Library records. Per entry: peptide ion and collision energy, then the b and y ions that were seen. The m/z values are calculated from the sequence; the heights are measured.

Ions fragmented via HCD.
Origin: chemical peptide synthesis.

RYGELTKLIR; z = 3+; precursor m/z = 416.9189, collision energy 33
BEGIN PEAKS
(175.119 1.000) <y1>
(265.195 0.070) <y4^2>
(288.203 0.240) <y2>
(315.719 0.050) <y5^2>
(320.172 0.390) <b2>
(372.261 0.040) <y6^2>
(377.193 0.140) <b3>
(401.287 0.820) <y3>
(481.277 0.040) <b8^2>
(506.236 1.000) <b4>
(529.382 0.460) <y4>
(619.320 0.320) <b5>
(630.430 0.320) <y5>
(720.367 0.700) <b6>
(743.514 0.260) <y6>
(848.462 0.180) <b7>
END PEAKS

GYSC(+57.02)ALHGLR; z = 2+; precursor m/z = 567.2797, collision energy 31
BEGIN PEAKS
(175.119 0.490) <y1>
(221.092 0.160) <b2>
(345.224 0.550) <y3>
(413.721 0.170) <y7^2>
(457.237 1.000) <y8^2>
(482.283 0.840) <y4>
(538.769 0.180) <y9^2>
(595.367 0.490) <y5>
(666.405 0.580) <y6>
(826.435 0.490) <y7>
(913.467 0.810) <y8>
(959.440 0.290) <b9>
END PEAKS

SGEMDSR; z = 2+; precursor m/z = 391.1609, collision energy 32
BEGIN PEAKS
(145.061 0.320) <b2>
(175.119 0.310) <y1>
(254.613 0.020) <y4^2>
(262.151 1.000) <y2>
(274.103 0.130) <b3>
(377.178 0.340) <y3>
(508.218 0.490) <y4>
(637.261 0.280) <y5>
(694.282 0.250) <y6>
END PEAKS

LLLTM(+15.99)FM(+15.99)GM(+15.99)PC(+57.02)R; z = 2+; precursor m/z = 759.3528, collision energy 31
BEGIN PEAKS
(175.119 0.200) <y1>
(227.175 1.000) <b2>
(340.259 0.120) <b3>
(432.202 0.890) <y3>
(441.307 0.080) <b4>
(465.685 0.040) <y7^2>
(539.203 0.130) <y8^2>
(579.238 0.070) <y4>
(589.727 0.220) <y9^2>
(636.259 0.540) <y5>
(646.269 0.100) <y10^2>
(783.295 0.260) <y6>
(930.363 0.540) <y7>
(939.468 0.030) <b8>
(1077.398 0.190) <y8>
(1178.446 0.320) <y9>
(1291.530 0.130) <y10>
END PEAKS

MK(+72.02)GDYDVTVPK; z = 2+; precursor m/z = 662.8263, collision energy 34
BEGIN PEAKS
(147.113 0.261) <y1>
(244.166 1.000) <y2>
(272.179 0.047) <y5^2>
(332.164 0.242) <b2>
(343.234 0.141) <y3>
(389.185 0.043) <b3>
(444.282 0.065) <y4>
(504.212 0.069) <b4>
(543.350 0.066) <y5>
(782.303 0.112) <b6>
(993.489 0.457) <y9>
(1193.605 0.044) <y10>
END PEAKS

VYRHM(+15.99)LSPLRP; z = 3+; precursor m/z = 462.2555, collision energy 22
BEGIN PEAKS
(116.071 0.050) <y1>
(241.658 0.100) <y4^2>
(263.139 0.050) <b2>
(278.653 0.080) <b4^2>
(285.174 0.060) <y5^2>
(352.171 0.420) <b5^2>
(385.256 0.050) <y3>
(408.713 0.590) <b6^2>
(415.234 0.130) <y7^2>
(419.240 0.060) <b3>
(452.229 1.000) <b7^2>
(482.309 0.990) <y4>
(483.763 0.050) <y8^2>
(556.299 0.170) <b4>
(557.297 0.040) <b9^2>
(561.814 0.400) <y9^2>
(569.341 0.570) <y5>
(635.348 0.040) <b10^2>
(643.345 0.630) <y10^2>
(682.425 0.180) <y6>
(903.451 0.040) <b7>
END PEAKS

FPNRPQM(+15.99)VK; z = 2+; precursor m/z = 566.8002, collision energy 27
BEGIN PEAKS
(147.113 0.428) <y1>
(444.213 0.428) <b7^2>
(493.266 1.000) <y8^2>
(515.273 0.143) <b4>
(618.328 0.143) <y5>
(888.472 0.143) <y7>
(986.488 0.286) <b8>
END PEAKS

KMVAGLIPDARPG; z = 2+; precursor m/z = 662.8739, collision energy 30
BEGIN PEAKS
(173.092 0.059) <y2>
(260.143 0.137) <b2>
(329.193 0.039) <y3>
(359.211 0.216) <b3>
(400.230 1.000) <y4>
(430.248 0.216) <b4>
(487.270 0.059) <b5>
(576.832 0.078) <b11^2>
(600.354 0.216) <b6>
(612.310 0.961) <y6>
(713.438 0.431) <b7>
(725.394 0.353) <y7>
(838.478 0.157) <y8>
(895.500 0.647) <y9>
(925.518 0.294) <b9>
(966.537 0.765) <y10>
(1065.605 0.608) <y11>
(1196.646 0.235) <y12>
END PEAKS

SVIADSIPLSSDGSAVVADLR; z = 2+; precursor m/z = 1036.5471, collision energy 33
BEGIN PEAKS
(175.119 0.111) <y1>
(187.108 0.094) <b2>
(288.203 0.402) <y2>
(300.192 0.137) <b3>
(371.229 0.062) <b4>
(403.230 0.022) <y3>
(474.267 0.024) <y4>
(486.256 0.042) <b5>
(573.288 0.054) <b6>
(573.336 0.021) <y5>
(672.404 0.015) <y6>
(693.865 0.030) <y14^2>
(743.441 0.015) <y7>
(750.407 0.016) <y15^2>
(830.473 0.013) <y8>
(887.495 0.156) <y9>
(1002.521 0.027) <y10>
(1089.553 0.067) <y11>
(1176.585 0.112) <y12>
(1289.670 0.044) <y13>
(1386.722 1.000) <y14>
(1499.806 0.030) <y15>
(1586.838 0.022) <y16>
(1701.865 0.024) <y17>
END PEAKS

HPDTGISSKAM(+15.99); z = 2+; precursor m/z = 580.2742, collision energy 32
BEGIN PEAKS
(166.053 0.440) <y1>
(235.119 1.000) <b2>
(237.090 0.400) <y2>
(350.146 0.060) <b3>
(365.185 0.160) <y3>
(452.217 0.150) <y4>
(497.751 0.150) <b10^2>
(508.215 0.060) <b5>
(511.745 0.460) <y10^2>
(539.249 0.520) <y5>
(621.299 0.070) <b6>
(708.331 0.080) <b7>
(709.355 0.170) <y7>
(795.363 0.150) <b8>
(810.403 0.320) <y8>
(923.458 0.070) <b9>
(925.430 0.380) <y9>
(1022.482 0.410) <y10>
END PEAKS

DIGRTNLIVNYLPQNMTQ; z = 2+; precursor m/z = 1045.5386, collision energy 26
BEGIN PEAKS
(147.076 0.050) <y1>
(248.124 0.120) <y2>
(379.165 0.020) <y3>
(442.241 0.010) <b4>
(493.208 0.050) <y4>
(630.341 0.030) <b11^2>
(657.331 0.020) <b6>
(718.319 1.000) <y6>
(770.416 0.050) <b7>
(831.403 0.140) <y7>
(856.460 0.020) <b15^2>
(883.500 0.150) <b8>
(921.980 0.070) <b16^2>
(972.504 0.020) <b17^2>
(982.568 0.200) <b9>
(988.025 0.010) <y17^2>
(994.466 0.020) <y8>
(1096.611 0.050) <b10>
(1108.509 0.030) <y9>
(1207.578 0.020) <y10>
(1259.674 0.090) <b11>
(1372.758 0.550) <b12>
END PEAKS

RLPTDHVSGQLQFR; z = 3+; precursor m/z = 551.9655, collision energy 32
BEGIN PEAKS
(175.119 0.040) <y1>
(270.192 0.020) <b2>
(322.187 0.030) <y2>
(360.693 1.000) <b6^2>
(410.227 0.160) <b7^2>
(450.246 0.050) <y3>
(453.743 0.110) <b8^2>
(468.293 0.020) <b4>
(482.254 0.040) <b9^2>
(536.288 0.050) <y9^2>
(546.283 0.250) <b10^2>
(563.330 0.070) <y4>
(583.320 0.650) <b5>
(602.825 0.020) <b11^2>
(666.855 0.010) <b12^2>
(691.389 0.040) <y5>
(692.852 0.020) <y12^2>
(720.379 0.300) <b6>
(748.410 0.200) <y6>
(819.447 0.020) <b7>
(835.442 0.890) <y7>
(934.510 0.160) <y8>
END PEAKS